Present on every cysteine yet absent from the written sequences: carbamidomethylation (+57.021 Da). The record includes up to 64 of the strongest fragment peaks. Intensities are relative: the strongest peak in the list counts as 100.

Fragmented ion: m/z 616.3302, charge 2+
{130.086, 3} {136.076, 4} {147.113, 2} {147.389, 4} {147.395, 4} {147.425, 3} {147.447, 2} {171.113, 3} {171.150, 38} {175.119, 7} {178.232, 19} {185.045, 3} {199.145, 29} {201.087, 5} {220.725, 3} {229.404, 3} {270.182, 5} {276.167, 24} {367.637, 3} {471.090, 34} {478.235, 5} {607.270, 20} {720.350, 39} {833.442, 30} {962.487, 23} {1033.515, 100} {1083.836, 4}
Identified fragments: y1 at 175.119, y2 at 276.167, y4 at 478.235, y5 at 607.270, y6 at 720.350, y7 at 833.442, y8 at 962.487, y9 at 1033.515, b2 at 199.145, b3 at 270.182, a2 at 171.150, int. VA at 171.113, int. AE at 201.087
Candidate sequences:
- VVAELLESDTR (confidence 99%)
Mods: none
Molecular formula: C52H90N14O20
Calculated monoisotopic mass: 1230.6456 Da
Cleavages seen: 8 of 10
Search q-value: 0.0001

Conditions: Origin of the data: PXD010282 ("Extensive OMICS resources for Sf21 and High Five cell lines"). The study's record names Spodoptera frugiperda and Trichoplusia ni. Recorded for this sample: strain: High Five; material: cells; extract: tryptic peptides, high pH reversed-phase prefractionated; method: MaxQuant Andromeda peak list, HCD FTMS. The sample was digested using trypsin. Multiply charged fragments may be listed at their singly charged m/z, since the data were charge-deconvoluted.